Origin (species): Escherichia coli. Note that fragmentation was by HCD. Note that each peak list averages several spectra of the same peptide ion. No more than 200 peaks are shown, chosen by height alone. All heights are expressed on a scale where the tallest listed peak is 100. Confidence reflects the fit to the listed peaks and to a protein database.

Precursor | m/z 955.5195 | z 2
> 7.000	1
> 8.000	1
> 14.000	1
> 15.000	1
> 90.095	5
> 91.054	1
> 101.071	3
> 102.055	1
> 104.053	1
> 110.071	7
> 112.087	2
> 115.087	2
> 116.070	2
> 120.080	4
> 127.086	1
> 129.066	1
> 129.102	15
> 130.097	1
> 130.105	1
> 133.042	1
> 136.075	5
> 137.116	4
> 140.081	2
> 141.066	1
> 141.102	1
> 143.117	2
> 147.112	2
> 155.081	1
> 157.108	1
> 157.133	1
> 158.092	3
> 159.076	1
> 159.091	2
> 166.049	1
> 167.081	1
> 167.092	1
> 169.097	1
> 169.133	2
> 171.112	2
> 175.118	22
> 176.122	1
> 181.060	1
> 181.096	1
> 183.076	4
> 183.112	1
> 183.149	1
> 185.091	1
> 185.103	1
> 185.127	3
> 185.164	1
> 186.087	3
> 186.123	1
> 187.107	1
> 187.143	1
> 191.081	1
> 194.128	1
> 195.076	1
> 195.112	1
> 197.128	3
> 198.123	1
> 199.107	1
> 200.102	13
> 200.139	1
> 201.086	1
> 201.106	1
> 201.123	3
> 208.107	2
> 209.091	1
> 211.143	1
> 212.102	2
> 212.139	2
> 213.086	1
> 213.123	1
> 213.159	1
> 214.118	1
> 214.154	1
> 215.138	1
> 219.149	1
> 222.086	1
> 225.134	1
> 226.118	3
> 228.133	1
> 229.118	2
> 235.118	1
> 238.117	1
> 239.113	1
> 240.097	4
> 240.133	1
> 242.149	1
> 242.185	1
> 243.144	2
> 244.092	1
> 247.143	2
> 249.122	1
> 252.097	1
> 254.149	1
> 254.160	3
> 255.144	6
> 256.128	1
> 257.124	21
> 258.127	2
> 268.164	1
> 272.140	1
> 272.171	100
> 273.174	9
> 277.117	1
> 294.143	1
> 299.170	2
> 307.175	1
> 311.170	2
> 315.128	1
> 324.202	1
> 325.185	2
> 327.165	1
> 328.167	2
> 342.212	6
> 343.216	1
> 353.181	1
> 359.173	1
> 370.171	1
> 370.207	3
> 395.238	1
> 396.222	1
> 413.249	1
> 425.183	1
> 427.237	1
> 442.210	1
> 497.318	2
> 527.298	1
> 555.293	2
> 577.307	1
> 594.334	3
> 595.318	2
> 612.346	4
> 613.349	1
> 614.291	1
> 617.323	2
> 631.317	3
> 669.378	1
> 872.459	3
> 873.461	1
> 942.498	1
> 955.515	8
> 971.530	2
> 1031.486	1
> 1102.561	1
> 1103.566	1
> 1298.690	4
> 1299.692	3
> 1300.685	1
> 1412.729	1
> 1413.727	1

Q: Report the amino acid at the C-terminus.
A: It is arginine (R).

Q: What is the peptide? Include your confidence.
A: AQGIKNPVMVGAIPFDPR 99%

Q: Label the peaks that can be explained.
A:
101.071 → immonium Q
104.053 → immonium M
112.087 → immonium R-NH3
120.080 → immonium F
129.066 → internal-GA
143.117 → internal-GI-CO
157.108 → y1-H2O
157.133 → internal-AI-CO
158.092 → y1-NH3
169.133 → internal-PV-CO
171.112 → internal-GI
175.118 → y1
176.122 → y1 iso1
183.076 → b2-NH3
183.149 → internal-IP-CO
185.091 → internal-DP-CO
185.127 → internal-AI
186.087 → internal-QG
197.128 → internal-PV
200.102 → b2
201.106 → b2 iso1
211.143 → internal-IP
212.102 → internal-NP
213.086 → internal-DP
228.133 → internal-VGA
239.113 → b3-H2O
240.097 → b3-NH3
242.149 → internal-GAI
242.185 → internal-IK
243.144 → internal-KN
254.160 → y2-H2O
255.144 → y2-NH3
257.124 → b3
258.127 → b3 iso1
272.171 → y2
273.174 → y2 iso1
299.170 → internal-QGI
311.170 → internal-NPV
328.167 → internal-PVM
342.212 → a4
343.216 → a4 iso1
353.181 → b4-NH3
359.173 → internal-MVGA
370.171 → y3-NH3
370.207 → b4
413.249 → internal-GIKN
427.237 → internal-PVMV
442.210 → internal-NPVM
555.293 → internal-PVMVGA
594.334 → b6-H2O
595.318 → b6-NH3
612.346 → b6
613.349 → b6 iso1
614.291 → y5-NH3
631.317 → y5
872.459 → y8
873.461 → y8 iso1
955.515 → parent²⁺
971.530 → y9
1102.561 → y10
1103.566 → y10 iso1
1298.690 → y12
1299.692 → y12 iso1
1300.685 → y12 iso2
1412.729 → y13
1413.727 → y13 iso1